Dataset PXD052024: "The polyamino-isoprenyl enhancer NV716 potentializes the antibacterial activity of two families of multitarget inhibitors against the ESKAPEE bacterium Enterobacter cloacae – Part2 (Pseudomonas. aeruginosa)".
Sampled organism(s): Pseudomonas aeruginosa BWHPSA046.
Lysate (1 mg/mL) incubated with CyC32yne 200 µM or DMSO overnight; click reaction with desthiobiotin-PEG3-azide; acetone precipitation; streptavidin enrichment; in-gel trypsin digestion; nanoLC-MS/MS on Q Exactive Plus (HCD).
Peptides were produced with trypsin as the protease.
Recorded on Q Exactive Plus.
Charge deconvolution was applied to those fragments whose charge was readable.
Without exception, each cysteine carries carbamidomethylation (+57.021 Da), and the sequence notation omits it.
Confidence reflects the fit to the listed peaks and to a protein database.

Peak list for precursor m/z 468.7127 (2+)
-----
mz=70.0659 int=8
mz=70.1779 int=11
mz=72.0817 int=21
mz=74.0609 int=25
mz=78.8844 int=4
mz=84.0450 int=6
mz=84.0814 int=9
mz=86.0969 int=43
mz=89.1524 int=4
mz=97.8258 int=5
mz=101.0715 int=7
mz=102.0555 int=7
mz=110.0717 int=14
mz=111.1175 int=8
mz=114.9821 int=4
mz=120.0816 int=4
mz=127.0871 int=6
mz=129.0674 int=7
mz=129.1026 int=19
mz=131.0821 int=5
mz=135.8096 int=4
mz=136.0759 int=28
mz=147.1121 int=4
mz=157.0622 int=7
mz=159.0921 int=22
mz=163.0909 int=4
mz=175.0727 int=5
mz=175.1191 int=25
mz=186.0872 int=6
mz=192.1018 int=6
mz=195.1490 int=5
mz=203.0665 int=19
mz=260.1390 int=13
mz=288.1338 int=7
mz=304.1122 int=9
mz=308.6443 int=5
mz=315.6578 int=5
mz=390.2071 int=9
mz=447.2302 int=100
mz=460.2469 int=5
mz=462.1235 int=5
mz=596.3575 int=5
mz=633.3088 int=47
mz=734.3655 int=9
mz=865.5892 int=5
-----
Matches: {"SDTWGGSAR": 0.99}
Molecular formula: C38H57N13O15
Calculated mass: 935.4097 Da
Share of listed intensity explained: 51%
Backbone bonds with an ion: 5 of 8
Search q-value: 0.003
Protein's organism: Pseudomonas aeruginosa
Cleavage: one end was not made by the enzyme
Residues whose order the peaks leave open: S1-D2, G6-A8
Identified fragments: T immonium (74.0609), W immonium (159.0921), a2 (175.0727), y1 (175.1191), b2 (203.0665), TW-28 internal (260.1390), TW internal (288.1338), b3 (304.1122), y6-17^2 (308.6443), y4 (390.2071), y5 (447.2302), y6 (633.3088), y7 (734.3655)